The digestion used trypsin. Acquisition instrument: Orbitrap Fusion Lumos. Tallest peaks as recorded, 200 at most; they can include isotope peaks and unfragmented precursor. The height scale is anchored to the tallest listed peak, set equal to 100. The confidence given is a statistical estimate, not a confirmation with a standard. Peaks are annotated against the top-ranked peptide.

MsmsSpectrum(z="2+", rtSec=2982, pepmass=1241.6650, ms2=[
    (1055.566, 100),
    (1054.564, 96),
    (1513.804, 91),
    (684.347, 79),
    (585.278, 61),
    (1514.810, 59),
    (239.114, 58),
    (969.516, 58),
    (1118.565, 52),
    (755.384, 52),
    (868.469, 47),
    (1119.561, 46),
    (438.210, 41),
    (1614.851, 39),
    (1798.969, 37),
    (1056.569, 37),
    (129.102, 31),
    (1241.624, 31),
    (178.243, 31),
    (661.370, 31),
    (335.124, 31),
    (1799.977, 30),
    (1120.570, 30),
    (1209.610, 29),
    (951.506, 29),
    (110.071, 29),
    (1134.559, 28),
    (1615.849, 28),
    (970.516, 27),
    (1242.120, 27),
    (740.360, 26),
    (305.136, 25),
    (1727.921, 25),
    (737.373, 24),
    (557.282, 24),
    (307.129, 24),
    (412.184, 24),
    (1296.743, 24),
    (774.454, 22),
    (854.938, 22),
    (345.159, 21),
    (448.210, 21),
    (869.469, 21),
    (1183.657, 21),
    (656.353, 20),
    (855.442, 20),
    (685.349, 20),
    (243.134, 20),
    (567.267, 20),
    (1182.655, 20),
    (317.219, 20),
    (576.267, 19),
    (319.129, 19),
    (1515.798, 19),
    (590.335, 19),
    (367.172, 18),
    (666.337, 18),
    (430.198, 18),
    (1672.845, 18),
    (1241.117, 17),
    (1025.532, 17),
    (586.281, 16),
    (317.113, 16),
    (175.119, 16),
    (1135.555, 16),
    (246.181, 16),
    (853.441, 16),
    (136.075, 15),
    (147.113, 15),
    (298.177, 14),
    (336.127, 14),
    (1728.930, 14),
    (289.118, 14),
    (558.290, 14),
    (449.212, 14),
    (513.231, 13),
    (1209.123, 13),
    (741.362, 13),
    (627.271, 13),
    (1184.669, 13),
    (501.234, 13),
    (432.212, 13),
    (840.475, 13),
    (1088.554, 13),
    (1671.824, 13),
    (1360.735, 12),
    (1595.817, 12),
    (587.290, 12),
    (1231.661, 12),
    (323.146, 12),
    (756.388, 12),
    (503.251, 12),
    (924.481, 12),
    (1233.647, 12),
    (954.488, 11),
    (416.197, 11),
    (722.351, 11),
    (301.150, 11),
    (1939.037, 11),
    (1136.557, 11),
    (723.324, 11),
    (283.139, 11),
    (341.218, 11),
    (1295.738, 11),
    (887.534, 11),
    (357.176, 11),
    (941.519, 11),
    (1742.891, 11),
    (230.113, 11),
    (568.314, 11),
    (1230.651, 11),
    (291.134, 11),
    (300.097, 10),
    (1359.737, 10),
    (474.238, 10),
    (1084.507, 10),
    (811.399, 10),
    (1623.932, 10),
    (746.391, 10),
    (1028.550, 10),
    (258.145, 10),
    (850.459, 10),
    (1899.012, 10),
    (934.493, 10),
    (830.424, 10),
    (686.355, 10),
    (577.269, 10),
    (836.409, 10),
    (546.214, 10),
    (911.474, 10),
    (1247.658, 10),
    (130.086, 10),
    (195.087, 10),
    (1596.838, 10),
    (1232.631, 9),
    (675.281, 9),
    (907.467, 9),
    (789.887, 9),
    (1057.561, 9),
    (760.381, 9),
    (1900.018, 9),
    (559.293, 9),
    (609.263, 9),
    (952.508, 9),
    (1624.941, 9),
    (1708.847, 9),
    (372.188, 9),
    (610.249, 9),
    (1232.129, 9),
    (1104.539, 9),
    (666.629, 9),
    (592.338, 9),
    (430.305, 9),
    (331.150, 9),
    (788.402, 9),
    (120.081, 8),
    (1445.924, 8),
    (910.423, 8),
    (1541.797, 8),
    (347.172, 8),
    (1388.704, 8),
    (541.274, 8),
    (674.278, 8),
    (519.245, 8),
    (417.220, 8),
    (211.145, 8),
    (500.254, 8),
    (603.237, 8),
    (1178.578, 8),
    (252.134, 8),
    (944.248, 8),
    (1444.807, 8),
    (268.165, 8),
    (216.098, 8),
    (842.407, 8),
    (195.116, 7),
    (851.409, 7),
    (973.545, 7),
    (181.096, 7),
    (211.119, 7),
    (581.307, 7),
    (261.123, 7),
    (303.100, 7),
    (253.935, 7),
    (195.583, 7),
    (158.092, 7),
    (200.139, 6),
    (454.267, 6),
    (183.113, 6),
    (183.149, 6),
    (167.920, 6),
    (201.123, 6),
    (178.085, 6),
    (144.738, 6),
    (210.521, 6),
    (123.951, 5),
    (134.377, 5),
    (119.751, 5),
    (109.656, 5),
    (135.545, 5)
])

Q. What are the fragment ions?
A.
mz,ion
147.113,y1
246.181,y2
317.219,y3
430.305,y4
590.335,y5
661.370,y6
774.454,y7
887.534,y8
1231.661,y11
1513.804,y14
1614.851,y15
1727.921,y16
1798.969,y17
239.114,b2
367.172,b3
438.210,b4
585.278,b5
684.347,b6
755.384,b7
868.469,b8
969.516,b9
854.938,b16^2+
911.474,b17^2+
129.102,y1-H2O
130.086,y1-NH3
567.267,b5-H2O
666.337,b6-H2O
737.373,b7-H2O
850.459,b8-H2O
951.506,b9-H2O
1233.647,b12-H2O
789.887,b15-NH3^2+
211.119,a2
557.282,a5
656.353,a6
840.475,a8
941.519,a9
216.098,internal TN
230.113,internal TQ
283.139,internal PNA
301.150,internal TQA
341.218,internal NIL
345.159,internal LAC[+57.0215]
347.172,internal QAF
412.184,internal PNAE
416.197,internal AC[+57.0215]LA
513.231,internal PNAET
627.271,internal PNAETN
110.071,immonium H
120.081,immonium F
558.290,a5 iso1
559.293,a5 iso2
586.281,b5 iso1
587.290,b5 iso2
685.349,b6 iso1
686.355,b6 iso2
756.388,b7 iso1
855.442,b16^2+ iso1
869.469,b8 iso1
952.508,b9-H2O iso1
970.516,b9 iso1
1514.810,y14 iso1
1615.849,y15 iso1
1728.930,y16 iso1
1799.977,y17 iso1

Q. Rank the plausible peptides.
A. HTQAFVALTPNAETNILAC[+57.0215]LAVK (confidence 99%)

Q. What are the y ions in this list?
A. y1, y2, y3, y4, y5, y6, y7, y8, y11, y14, y15, y16 and y17.

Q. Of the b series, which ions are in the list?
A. b2, b3, b4, b5, b6, b7, b8, b9, b16 and b17.

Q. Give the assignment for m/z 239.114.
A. The ion b2 accounts for m/z 239.114: the first 2 residues (HT), charge 1+.